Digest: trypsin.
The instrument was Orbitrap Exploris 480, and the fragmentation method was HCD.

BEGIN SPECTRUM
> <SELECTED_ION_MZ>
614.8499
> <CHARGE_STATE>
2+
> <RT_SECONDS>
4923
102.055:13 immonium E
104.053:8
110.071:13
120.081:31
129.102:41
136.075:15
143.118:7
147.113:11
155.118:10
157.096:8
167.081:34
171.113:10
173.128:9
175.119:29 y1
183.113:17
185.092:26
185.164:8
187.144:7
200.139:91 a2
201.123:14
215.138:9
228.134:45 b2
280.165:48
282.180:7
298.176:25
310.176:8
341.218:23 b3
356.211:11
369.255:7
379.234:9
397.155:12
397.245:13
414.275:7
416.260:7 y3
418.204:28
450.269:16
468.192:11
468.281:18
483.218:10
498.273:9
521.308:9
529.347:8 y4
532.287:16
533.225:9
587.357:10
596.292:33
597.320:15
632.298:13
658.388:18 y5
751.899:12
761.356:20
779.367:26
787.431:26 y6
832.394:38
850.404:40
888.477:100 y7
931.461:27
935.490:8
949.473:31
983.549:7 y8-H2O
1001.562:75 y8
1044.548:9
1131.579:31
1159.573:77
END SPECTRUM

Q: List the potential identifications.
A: NLLTEEILQR (99%)

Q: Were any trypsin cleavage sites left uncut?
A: No.

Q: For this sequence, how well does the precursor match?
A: Theory gives m/z 614.8484; the error is then +2.4 ppm.

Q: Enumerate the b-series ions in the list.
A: b2 and b3.